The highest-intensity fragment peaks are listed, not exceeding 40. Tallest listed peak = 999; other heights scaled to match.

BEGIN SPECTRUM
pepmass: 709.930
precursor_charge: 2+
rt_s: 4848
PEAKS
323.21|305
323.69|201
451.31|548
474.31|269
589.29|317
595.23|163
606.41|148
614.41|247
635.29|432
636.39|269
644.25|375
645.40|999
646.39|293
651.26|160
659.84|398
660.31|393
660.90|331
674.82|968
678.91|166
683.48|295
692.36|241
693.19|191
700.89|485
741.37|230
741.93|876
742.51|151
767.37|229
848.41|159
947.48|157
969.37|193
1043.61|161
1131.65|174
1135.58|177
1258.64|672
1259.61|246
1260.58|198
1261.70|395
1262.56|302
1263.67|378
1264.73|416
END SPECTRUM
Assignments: 1043.61 = y9+, 606.41 = b3+ +[TMTpro]-ATE, 848.41 = b5+ +EL, 947.48 = b6+ +V, 1131.65 = b8+ +LA, 700.89 = prec-H2O++
Likeliest peptide: [TMTpro]-ATEELVLAIR
Match probability: 0.90
Close rivals: none
PTMs: a TMTpro tag on the N-terminus
Measured neutral mass: 1417.845 Da
Order not shown by the fragments: T2-E3, E4-L5, L7-A8, I9-R10

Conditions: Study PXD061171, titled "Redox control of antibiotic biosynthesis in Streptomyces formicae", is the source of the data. Sample: Streptomyces formicae. The sample: material: whole-cell biomass; medium: SFM agar; time: 5 days growth. The digestion used trypsin. The spectra come from Orbitrap Eclipse, and fragmentation was by CID. Low-resolution MS/MS; allow 0.5 m/z on fragment masses.